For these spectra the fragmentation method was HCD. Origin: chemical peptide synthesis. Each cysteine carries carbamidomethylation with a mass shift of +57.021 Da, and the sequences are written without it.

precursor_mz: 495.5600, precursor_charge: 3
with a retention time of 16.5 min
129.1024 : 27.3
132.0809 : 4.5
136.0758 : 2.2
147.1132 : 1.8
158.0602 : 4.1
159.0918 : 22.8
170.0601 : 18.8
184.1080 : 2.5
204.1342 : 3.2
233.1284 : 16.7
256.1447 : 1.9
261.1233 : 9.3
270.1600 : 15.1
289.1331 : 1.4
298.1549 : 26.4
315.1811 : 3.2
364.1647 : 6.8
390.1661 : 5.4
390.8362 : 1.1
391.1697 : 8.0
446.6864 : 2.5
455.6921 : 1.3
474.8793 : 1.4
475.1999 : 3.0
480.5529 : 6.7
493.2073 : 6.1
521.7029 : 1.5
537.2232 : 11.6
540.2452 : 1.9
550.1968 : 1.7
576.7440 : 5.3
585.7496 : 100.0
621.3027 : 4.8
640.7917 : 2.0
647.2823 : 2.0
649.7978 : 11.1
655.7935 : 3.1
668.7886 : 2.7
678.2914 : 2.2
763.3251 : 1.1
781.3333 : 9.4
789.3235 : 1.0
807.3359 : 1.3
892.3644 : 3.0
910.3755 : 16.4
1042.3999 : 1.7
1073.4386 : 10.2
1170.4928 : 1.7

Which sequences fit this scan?
WKPYECKECGK, firm, 99%

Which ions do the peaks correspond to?
147.1132 y_1, 204.1342 y_2, 364.1647 y_3, 493.2073 y_4, 621.3027 y_5, 781.3333 y_6, 391.1697 y_6^2+, 910.3755 y_7, 455.6921 y_7^2+, 1073.4386 y_8, 537.2232 y_8^2+, 1170.4928 y_9, 585.7496 y_9^2+, 390.8362 y_9^3+, 649.7978 y_10^2+, 315.1811 b_2, 129.1024 y_1-H2O, 475.1999 y_4-H2O, 763.3251 y_6-H2O, 892.3644 y_7-H2O, 446.6864 y_7-H2O^2+, 576.7440 y_9-H2O^2+, 640.7917 y_10-H2O^2+, 298.1549 b_2-NH3, 233.1284 int PY-CO, 261.1233 int PY, 289.1331 int CK, 390.1661 int PYE, 550.1968 int PYEC, 678.2914 int PYECK, 807.3359 int PYECKE, 136.0758 imm. Y, 159.0918 imm. W